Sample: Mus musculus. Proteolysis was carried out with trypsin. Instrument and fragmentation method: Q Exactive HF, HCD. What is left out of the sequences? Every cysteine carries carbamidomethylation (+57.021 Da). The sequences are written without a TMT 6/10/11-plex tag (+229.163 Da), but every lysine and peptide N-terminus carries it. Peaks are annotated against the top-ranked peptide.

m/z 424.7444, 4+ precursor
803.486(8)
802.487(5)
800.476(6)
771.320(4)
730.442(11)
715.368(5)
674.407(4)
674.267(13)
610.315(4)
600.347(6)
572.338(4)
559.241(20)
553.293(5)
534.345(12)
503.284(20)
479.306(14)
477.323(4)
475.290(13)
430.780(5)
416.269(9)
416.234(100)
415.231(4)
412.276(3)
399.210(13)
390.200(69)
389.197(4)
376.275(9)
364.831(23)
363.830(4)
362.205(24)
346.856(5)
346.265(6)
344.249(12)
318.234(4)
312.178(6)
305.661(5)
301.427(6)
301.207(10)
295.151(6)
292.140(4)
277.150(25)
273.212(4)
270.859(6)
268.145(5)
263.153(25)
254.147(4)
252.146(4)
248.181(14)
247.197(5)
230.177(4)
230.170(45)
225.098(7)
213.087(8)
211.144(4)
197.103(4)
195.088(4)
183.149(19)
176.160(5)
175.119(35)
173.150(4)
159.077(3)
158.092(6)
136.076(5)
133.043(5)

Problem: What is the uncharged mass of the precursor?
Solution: Mass (neutral) 1694.948 Da, computed as (m/z − 1.00728) × 4.

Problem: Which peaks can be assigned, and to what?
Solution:
ion	m/z
tag ion	230.170
b3-H2O++	268.145
a1	273.212
b3++	277.150
b1	301.207
b4++	305.661
y1	376.275
b2	416.234
y6++	430.780
y2	477.323
y7++	479.306
y3	534.345
b3	553.293
y9++	572.338
b4	610.315
y5-NH3	730.442

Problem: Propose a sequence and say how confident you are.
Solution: ADHGEPIGRGTK
Probability: 99%
Likely co-fragmented peptide: CLPDCSHR, 3+, precursor 425.20. Ions: y1 175.119, y2 312.178, y3 399.210, b2 503.284, y4 559.241, y5 674.267, b4 715.368, y6 771.320